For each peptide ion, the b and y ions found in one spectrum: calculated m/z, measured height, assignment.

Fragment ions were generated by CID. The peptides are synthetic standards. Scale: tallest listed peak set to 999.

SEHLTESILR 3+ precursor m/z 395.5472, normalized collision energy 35
144.605 4 y2++
175.119 148 y1
201.147 144 y3++
217.082 40 b2
234.116 3 b4++
244.663 268 y4++
284.640 161 b5++
288.203 999 y2
309.184 45 y5++
349.161 502 b6++
354.141 18 b3
359.708 37 y6++
401.287 269 y3
416.250 10 y7++
449.219 221 b8++
467.225 55 b4
484.780 76 y8++
488.319 785 y4
505.761 28 b9++
549.301 13 y9++
568.273 142 b5
617.362 116 y5
697.315 161 b6
718.409 2 y6
784.347 129 b7
897.431 5 b8

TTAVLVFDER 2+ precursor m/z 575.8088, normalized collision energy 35
175.119 20 y1
203.103 46 b2
274.140 72 b3
304.162 64 y2
373.208 223 b4
419.188 152 y3
439.243 2 y7++
474.761 29 y8++
486.292 294 b5
525.285 9 y9++
566.257 999 y4
585.361 116 b6
665.325 508 y5
732.429 82 b7
778.409 510 y6
847.456 53 b8
877.478 129 y7
948.515 235 y8
976.499 27 b9
1049.563 3 y9

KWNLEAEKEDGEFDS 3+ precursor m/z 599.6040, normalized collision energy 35
215.116 3 b3++
221.077 49 y2
315.182 8 b2
336.179 20 b5++
368.145 63 y3
371.698 29 b6++
429.224 8 b3
436.219 23 b7++
497.188 24 y4
500.267 35 b8++
542.309 40 b4
554.209 51 y5
563.730 34 y10++
564.788 181 b9++
622.301 156 b10++
628.252 3 y11++
650.812 59 b11++
669.236 14 y6
671.351 71 b5
715.333 827 b12++
741.815 8 y13++
742.388 29 b6
788.868 793 b13++
798.279 10 y7
834.855 9 y14++
846.381 999 b14++
871.431 65 b7
926.374 5 y8
999.526 2 b8
1126.453 2 y10

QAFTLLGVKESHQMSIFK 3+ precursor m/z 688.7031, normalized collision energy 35
200.103 10 b2
204.136 3 y3++
294.181 96 y2
313.173 7 y5++
347.171 47 b3
377.202 14 y6++
407.265 22 y3
445.731 64 y7++
448.219 19 b4
489.247 316 y8++
494.297 82 y4
544.311 207 b10++
553.769 123 y9++
561.303 40 b5
617.816 239 y10++
625.338 164 y5
656.356 242 b12++
667.350 241 y11++
674.387 72 b6
695.861 659 y12++
720.386 64 b13++
731.409 49 b7
752.403 811 y13++
753.396 309 y6
808.945 361 y14++
829.422 35 b15++
830.477 46 b8
859.469 422 y15++
885.964 60 b16++
890.455 78 y7
933.003 999 y16++
958.572 36 b9
959.498 115 b17++
968.522 77 y17++
977.487 116 y8
1087.615 12 b10
1106.530 93 y9
1174.647 7 b11
1234.625 19 y10
1333.693 1 y11
1390.715 2 y12

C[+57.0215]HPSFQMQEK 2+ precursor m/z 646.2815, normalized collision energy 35
276.155 26 y2
298.097 467 b2
315.129 7 b5++
332.160 222 y5++
379.158 9 b6++
395.150 12 b3
404.214 38 y3
449.210 56 y7++
482.182 22 b4
497.737 58 y8++
508.707 25 b8++
535.254 53 y4
566.266 53 y9++
573.229 25 b9++
629.250 277 b5
663.313 21 y5
757.309 323 b6
810.381 20 y6
888.349 36 b7
897.413 42 y7
994.466 999 y8
1016.408 33 b8
1131.525 1 y9
1145.450 27 b9

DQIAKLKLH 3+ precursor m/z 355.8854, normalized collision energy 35
135.084 1 y2++
156.077 75 y1
199.132 13 y3++
244.093 148 b2
255.674 27 y4++
269.161 35 y2
335.200 163 b6++
355.240 11 y6++
357.177 1 b3
397.256 34 y3
399.248 8 b7++
411.782 999 y7++
428.214 10 b4
475.811 59 y8++
510.340 90 y4
556.309 6 b5
638.435 18 y5
669.393 2 b6
709.472 5 y6
797.488 1 b7

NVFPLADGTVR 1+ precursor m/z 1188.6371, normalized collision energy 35
361.187 5 b3
375.235 3 y3
432.257 999 y4
458.240 7 b4
547.283 37 y5
571.324 3 b5
618.321 33 y6
642.361 17 b6
731.405 6 y7
757.388 10 b7
814.409 2 b8
828.457 110 y8
915.457 25 b9
975.526 56 y9
1014.525 17 b10
1074.594 39 y10

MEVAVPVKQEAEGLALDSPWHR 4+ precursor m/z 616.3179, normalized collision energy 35
166.757 1 y3+++
175.119 1 y1
199.108 1 y4+++
228.119 2 y5+++
249.632 4 y3++
261.090 116 b2
266.461 1 y6+++
298.159 7 y4++
304.156 2 y7+++
312.178 7 y2
341.675 35 y5++
360.159 53 b3
365.530 2 y9+++
384.537 1 y10+++
399.188 14 y6++
427.551 2 y11+++
431.196 28 b4
451.230 2 y12+++
455.730 14 y7++
491.249 11 y8++
491.773 8 b9++
494.244 2 y13+++
498.257 10 y3
530.264 46 b5
536.930 6 y14+++
547.791 11 y9++
556.294 15 b10++
576.301 26 y10++
579.629 28 y15+++
595.310 36 y4
627.317 7 b6
640.823 28 y11++
656.334 6 b12++
676.341 32 y12++
678.025 157 y18+++
682.342 18 y5
684.845 13 b13++
701.704 306 y19+++
726.385 6 b7
734.727 999 y20+++
740.863 31 y13++
741.387 31 b14++
763.384 4 b21+++
777.741 368 y21+++
797.369 42 y6
804.892 21 y14++
833.448 4 b16++
854.480 7 b8
868.939 12 y15++
890.961 8 b17++
910.453 17 y7
918.474 3 y16++
934.477 1 b18++
967.000 52 y17++
981.490 10 y8
982.539 6 b9
1016.534 3 y18++
1052.053 3 y19++
1094.574 1 y9
1101.587 1 y20++
1111.582 2 b10
1144.573 1 b21++
1151.596 1 y10
1166.108 1 y21++
1182.619 1 b11
1280.638 1 y11
1311.661 1 b12
1351.675 1 y12
1368.683 1 b13